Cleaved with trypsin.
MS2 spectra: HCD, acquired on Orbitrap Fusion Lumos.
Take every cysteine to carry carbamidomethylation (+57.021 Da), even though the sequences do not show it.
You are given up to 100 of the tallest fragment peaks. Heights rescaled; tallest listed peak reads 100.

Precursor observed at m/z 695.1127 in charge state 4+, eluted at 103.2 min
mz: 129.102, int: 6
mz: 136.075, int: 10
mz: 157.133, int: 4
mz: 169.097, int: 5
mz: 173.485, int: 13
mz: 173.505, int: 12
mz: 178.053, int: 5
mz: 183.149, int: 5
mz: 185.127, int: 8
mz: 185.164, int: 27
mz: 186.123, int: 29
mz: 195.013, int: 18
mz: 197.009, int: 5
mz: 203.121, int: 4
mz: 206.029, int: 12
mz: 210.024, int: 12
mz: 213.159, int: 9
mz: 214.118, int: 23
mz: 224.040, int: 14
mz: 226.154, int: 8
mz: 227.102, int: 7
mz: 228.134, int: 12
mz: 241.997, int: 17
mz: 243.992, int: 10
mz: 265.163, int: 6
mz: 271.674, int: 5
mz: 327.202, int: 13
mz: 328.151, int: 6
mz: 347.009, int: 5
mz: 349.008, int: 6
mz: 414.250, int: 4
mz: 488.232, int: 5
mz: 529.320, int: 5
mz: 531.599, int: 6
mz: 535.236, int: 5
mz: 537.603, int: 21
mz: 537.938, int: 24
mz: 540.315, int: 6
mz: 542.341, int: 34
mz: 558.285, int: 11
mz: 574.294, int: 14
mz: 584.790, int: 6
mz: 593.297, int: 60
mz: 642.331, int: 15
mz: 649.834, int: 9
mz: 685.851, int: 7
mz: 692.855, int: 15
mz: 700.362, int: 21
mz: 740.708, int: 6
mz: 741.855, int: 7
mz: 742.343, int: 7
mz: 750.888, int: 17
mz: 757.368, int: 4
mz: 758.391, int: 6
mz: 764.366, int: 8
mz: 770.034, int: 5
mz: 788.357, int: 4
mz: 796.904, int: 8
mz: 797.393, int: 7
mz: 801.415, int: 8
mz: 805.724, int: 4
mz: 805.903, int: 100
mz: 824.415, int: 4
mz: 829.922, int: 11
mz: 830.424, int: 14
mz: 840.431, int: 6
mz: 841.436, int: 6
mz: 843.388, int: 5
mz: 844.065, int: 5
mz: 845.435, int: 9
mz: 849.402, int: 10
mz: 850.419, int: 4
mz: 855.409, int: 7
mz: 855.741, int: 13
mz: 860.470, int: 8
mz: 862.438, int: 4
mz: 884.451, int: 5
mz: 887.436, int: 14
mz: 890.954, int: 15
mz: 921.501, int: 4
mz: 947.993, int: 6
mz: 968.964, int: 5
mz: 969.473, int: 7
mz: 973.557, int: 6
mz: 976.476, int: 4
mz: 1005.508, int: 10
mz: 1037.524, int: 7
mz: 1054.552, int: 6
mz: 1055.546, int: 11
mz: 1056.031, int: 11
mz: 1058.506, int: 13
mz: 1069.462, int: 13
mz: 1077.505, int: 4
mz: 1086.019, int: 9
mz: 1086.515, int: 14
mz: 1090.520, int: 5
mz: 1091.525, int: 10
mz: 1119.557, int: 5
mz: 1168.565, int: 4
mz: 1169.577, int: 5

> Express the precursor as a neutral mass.
From (m/z − 1.00728) × 4 we get 2776.422 Da.

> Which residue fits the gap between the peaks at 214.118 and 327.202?
It works out to 113.084, which fits leucine or isoleucine (L/I) (residue mass 113.084).

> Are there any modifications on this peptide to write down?
No modification to report.

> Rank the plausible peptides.
NVINVQTDLGIPETPKPSCGDPAARK
Confidence in the match: 99%

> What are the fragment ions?
129.102 -> y1-H2O, 186.123 -> a2, 214.118 -> b2, 271.674 -> y5++, 327.202 -> b3, 328.151 -> internal-PET, 537.603 -> y15+++, 537.938 -> y15+++ M+1, 540.315 -> b5, 542.341 -> y5, 642.331 -> y12++, 692.855 -> y13++, 757.368 -> y14++, 796.904 -> y15-H2O++, 797.393 -> y15-NH3++, 805.903 -> y15++, 860.470 -> b16++, 862.438 -> y16++, 884.451 -> b8, 890.954 -> y17++, 1037.524 -> b10-NH3, 1054.552 -> b10, 1055.546 -> y20++, 1058.506 -> y10, 1119.557 -> y21++, 1169.577 -> y11-NH3

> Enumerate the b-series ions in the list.
b2, b3, b5, b8, b10 and b16.

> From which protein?
Receptor-type tyrosine-protein phosphatase C (Ptprc, P06800), residues 366 to 391; the same sequence is also encoded elsewhere (other genes: 1).